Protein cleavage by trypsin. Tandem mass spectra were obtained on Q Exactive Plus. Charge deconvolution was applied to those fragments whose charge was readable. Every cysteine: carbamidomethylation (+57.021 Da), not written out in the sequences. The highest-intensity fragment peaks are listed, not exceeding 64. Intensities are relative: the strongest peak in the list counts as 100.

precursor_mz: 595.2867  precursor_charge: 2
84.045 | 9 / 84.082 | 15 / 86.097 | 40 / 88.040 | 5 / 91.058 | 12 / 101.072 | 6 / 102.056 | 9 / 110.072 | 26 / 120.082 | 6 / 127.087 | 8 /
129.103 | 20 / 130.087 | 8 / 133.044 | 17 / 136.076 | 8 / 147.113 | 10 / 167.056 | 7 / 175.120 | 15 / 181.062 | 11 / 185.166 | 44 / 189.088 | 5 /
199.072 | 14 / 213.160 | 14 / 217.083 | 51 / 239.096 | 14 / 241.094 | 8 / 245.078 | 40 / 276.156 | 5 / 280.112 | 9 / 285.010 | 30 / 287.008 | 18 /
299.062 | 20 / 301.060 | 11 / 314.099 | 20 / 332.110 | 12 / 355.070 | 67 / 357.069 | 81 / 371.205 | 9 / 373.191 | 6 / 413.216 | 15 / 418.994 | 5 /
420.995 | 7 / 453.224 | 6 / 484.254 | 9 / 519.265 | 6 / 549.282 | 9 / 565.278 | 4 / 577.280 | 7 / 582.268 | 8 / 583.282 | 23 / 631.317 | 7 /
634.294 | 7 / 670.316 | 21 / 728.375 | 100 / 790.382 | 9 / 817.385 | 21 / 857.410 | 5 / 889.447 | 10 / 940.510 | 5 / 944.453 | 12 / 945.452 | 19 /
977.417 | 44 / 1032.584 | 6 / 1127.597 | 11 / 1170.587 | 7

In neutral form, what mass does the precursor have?
A neutral mass of 1188.559 Da follows from (m/z − 1.00728) × 2.

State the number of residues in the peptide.
The peptide is 10 residues long.

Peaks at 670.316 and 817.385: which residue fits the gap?
Taking the difference yields 147.069, in agreement with phenylalanine (F), residue mass 147.068.

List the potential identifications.
- VICFSPDHSK 0.99

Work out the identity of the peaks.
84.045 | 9 unassigned / 84.082 | 15 immonium K-NH3 / 86.097 | 40 immonium L/I / 88.040 | 5 immonium D / 91.058 | 12 unassigned / 101.072 | 6 unassigned / 102.056 | 9 unassigned / 110.072 | 26 immonium H / 120.082 | 6 immonium F / 127.087 | 8 unassigned /
129.103 | 20 y1-H2O / 130.087 | 8 y1-NH3 / 133.044 | 17 immonium C(cam) / 136.076 | 8 unassigned / 147.113 | 10 y1 / 167.056 | 7 unassigned / 175.120 | 15 unassigned / 181.062 | 11 unassigned / 185.166 | 44 a2 / 189.088 | 5 unassigned /
199.072 | 14 unassigned / 213.160 | 14 b2 / 217.083 | 51 unassigned / 239.096 | 14 unassigned / 241.094 | 8 unassigned / 245.078 | 40 unassigned / 276.156 | 5 unassigned / 280.112 | 9 unassigned / 285.010 | 30 unassigned / 287.008 | 18 unassigned /
299.062 | 20 unassigned / 301.060 | 11 unassigned / 314.099 | 20 unassigned / 332.110 | 12 unassigned / 355.070 | 67 unassigned / 357.069 | 81 unassigned / 371.205 | 9 y3 / 373.191 | 6 b3 / 413.216 | 15 unassigned / 418.994 | 5 unassigned /
420.995 | 7 unassigned / 453.224 | 6 unassigned / 484.254 | 9 unassigned / 519.265 | 6 unassigned / 549.282 | 9 unassigned / 565.278 | 4 y5-H2O / 577.280 | 7 unassigned / 582.268 | 8 unassigned / 583.282 | 23 y5 / 631.317 | 7 unassigned /
634.294 | 7 unassigned / 670.316 | 21 y6 / 728.375 | 100 unassigned / 790.382 | 9 unassigned / 817.385 | 21 y7 / 857.410 | 5 unassigned / 889.447 | 10 unassigned / 940.510 | 5 unassigned / 944.453 | 12 unassigned / 945.452 | 19 unassigned /
977.417 | 44 y8 / 1032.584 | 6 unassigned / 1127.597 | 11 unassigned / 1170.587 | 7 unassigned

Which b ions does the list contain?
b2 and b3.

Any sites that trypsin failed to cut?
No missed sites.